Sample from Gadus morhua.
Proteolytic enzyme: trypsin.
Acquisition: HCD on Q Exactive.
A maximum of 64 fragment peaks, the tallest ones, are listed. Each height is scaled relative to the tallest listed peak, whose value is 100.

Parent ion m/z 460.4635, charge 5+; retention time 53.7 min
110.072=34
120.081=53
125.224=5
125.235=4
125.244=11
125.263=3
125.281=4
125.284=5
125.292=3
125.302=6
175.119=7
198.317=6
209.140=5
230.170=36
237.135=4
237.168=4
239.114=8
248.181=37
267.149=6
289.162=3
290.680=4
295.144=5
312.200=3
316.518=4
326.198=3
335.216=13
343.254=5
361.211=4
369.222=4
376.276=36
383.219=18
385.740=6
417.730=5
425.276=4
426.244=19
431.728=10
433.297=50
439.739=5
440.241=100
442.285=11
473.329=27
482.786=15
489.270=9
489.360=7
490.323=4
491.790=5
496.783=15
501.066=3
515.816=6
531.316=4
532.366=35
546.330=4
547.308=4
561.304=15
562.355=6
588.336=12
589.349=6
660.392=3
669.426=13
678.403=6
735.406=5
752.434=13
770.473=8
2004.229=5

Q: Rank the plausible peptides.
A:
1) (tmt)-RGHANNLEFFLTHVGK(tmt) (confidence 0.99)

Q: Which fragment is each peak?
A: 376.276: y(1), 433.297: y(2), 532.366: y(3), 669.426: y(4), 335.216: y(4)++, 770.473: y(5), 385.740: y(5)++, 442.285: y(6)++, 515.816: y(7)++, 589.349: y(8)++, 290.680: b(3)++, 326.198: b(4)++, 383.219: b(5)++, 440.241: b(6)++, 496.783: b(7)++, 561.304: b(8)++, 431.728: b(6)-NH3++, 209.140: int HV-CO, 237.135: int HV, 239.114: int TH, 267.149: int FF-CO, 295.144: int FF, 110.072: H immonium, 120.081: F immonium, 230.170: whole tag

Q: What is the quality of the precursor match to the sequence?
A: Error in ppm: +0.5 (calculated m/z 460.4632).

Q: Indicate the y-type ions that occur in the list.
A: y1, y2, y3, y4, y5, y6, y7 and y8.

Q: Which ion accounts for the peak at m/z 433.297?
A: The signal at m/z 433.297 is annotated y(2): the last 2 residues (GK), charge 1+.